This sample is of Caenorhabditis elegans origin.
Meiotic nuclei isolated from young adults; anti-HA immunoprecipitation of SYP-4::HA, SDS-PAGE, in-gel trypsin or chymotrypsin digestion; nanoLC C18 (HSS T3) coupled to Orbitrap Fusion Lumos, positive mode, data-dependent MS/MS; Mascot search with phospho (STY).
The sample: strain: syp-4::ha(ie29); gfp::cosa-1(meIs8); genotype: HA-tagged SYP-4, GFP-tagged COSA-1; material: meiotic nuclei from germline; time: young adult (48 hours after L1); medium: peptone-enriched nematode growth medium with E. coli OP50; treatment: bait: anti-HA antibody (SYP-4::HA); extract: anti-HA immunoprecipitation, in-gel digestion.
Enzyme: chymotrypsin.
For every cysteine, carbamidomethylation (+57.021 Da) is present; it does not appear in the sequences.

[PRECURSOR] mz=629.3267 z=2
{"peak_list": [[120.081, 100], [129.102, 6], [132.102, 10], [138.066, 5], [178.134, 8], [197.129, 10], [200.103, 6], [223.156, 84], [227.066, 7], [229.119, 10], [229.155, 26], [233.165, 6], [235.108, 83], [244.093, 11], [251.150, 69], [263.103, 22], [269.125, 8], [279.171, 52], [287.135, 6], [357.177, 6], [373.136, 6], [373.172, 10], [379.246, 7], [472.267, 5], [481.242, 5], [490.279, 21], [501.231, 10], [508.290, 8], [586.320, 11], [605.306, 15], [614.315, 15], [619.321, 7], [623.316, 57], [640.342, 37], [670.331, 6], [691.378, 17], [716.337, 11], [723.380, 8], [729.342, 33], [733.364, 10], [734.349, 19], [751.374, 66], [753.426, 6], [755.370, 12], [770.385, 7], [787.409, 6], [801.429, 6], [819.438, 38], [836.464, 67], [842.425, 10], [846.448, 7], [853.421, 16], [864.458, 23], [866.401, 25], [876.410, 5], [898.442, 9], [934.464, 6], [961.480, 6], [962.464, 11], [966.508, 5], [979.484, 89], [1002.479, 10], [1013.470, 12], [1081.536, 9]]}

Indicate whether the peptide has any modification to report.
No, none to report.

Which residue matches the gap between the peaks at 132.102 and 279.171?
The separation is 147.069, consistent with phenylalanine (F) at residue mass 147.068.

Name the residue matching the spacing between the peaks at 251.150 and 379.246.
The two peaks differ by 128.096; this matches lysine (K), residue mass 128.095.

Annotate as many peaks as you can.
132.102 → y1
279.171 → y2
251.150 → b2
379.246 → b3
508.290 → b4
623.316 → b5
751.374 → b6
864.458 → b7
979.484 → b8
490.279 → b4-18
605.306 → b5-18
733.364 → b6-18
734.349 → b6-17
846.448 → b7-18
961.480 → b8-18
962.464 → b8-17
481.242 → b8-18(2+)
223.156 → a2
723.380 → a6
836.464 → a7
229.119 → internal-ID
235.108 → internal-DF-28
244.093 → internal-DQ
263.103 → internal-DF
357.177 → internal-DQI
373.136 → internal-EDQ
373.172 → internal-KED
501.231 → internal-KEDQ
120.081 → Imm-F

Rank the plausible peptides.
1. HIKEDQIDFL (confidence 0.99)

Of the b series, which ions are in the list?
b2, b3, b4, b5, b6, b7 and b8.